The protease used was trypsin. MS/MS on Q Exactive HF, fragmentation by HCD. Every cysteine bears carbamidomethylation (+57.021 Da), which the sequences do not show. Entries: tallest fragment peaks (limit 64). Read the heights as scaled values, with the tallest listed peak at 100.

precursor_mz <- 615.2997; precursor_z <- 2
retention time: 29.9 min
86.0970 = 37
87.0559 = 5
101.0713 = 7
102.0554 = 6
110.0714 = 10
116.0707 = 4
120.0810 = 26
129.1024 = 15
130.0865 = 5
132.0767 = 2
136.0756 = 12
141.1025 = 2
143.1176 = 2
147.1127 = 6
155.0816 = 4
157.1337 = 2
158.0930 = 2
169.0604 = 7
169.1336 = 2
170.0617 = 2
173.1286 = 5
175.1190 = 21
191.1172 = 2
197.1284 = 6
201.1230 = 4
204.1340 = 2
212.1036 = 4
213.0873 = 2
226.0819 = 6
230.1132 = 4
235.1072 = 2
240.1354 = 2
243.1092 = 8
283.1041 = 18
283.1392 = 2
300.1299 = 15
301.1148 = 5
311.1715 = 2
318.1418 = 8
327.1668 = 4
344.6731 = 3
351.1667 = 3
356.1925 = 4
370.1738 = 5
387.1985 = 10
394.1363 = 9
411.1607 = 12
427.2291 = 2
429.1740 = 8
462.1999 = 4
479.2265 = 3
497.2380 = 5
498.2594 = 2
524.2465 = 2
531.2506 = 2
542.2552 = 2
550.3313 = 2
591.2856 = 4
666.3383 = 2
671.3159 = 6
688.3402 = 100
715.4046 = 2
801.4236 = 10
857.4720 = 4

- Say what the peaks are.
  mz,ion
175.1190,y1 +R
387.1985,y3 +PD
591.2856,y5 +GF
688.3402,y6 +P
344.6731,y6++
801.4236,y7 +I
301.1148,b3 +EGN
429.1740,b4 +Q
542.2552,b5 +I
158.0930,y1-NH3
370.1738,y3-NH3
671.3159,y6-NH3
169.0604,b2-H2O
283.1041,b3-H2O
411.1607,b4-H2O
524.2465,b5-H2O
102.0554,a1
155.0816,PG internal
213.0873,PD internal
243.1092,NQ internal
300.1299,GNQ internal
356.1925,NQI internal
86.0970,immonium L/I
87.0559,immonium N
101.0713,immonium Q
120.0810,immonium F
170.0617,b2-H2O isotope

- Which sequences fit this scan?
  {"EGNQIPGFPDR": "confident, 99%"}

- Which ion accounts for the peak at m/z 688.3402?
  Identity of m/z 688.3402: y6 - the last 6 residues (PGFPDR), charge 1+.

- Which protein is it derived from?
  Rab-like protein 3 (RABL3, Q5HYI8), residues 212 to 222.

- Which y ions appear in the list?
  y1, y3, y5, y6 and y7.

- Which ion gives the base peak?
  The peak at m/z 688.3402 is assigned to y6, which represents the last 6 residues (PGFPDR), charge 1+.